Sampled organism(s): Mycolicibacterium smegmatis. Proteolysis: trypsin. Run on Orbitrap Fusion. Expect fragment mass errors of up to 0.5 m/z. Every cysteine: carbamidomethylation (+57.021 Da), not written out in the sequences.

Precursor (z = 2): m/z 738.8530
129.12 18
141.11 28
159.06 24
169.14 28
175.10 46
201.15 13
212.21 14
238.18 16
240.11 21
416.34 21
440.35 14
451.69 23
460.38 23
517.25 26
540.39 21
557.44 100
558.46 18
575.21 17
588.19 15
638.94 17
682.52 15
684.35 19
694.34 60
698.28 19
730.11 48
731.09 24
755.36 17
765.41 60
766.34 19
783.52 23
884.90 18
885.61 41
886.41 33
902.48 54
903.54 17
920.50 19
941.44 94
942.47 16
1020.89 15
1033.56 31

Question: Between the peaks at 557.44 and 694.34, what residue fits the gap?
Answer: The residue matching the gap of 136.90 is histidine (H), residue mass 137.06.

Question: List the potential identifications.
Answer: LSGWMHAHPGMPR
Confidence: high
Next best: none in contention

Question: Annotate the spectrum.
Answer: imm(W) (159.06), y1 (175.10), b2 (201.15), b3-H2O (240.11), a4 (416.34), y4 (460.38), y9(2+) (517.25), y5-NH3 (540.39), y5 (557.44), y5 13C (558.46), b5 (575.21), y11(2+) (638.94), y12(2+) (682.52), a6 (684.35), y6 (694.34), p-H2O(2+) (730.11), y7 (765.41), y7 13C (766.34), b7 (783.52), y8 (902.48), y8 13C (903.54), b8 (920.50), y9 (1033.56)

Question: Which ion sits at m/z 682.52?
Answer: Peak at m/z 682.52, assigned y12(2+): the last 12 residues (SGWMHAHPGMPR), charge 2+.

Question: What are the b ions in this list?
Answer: b2, b5, b7 and b8.

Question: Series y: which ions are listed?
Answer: y1, y4, y5, y6, y7, y8, y9, y11 and y12.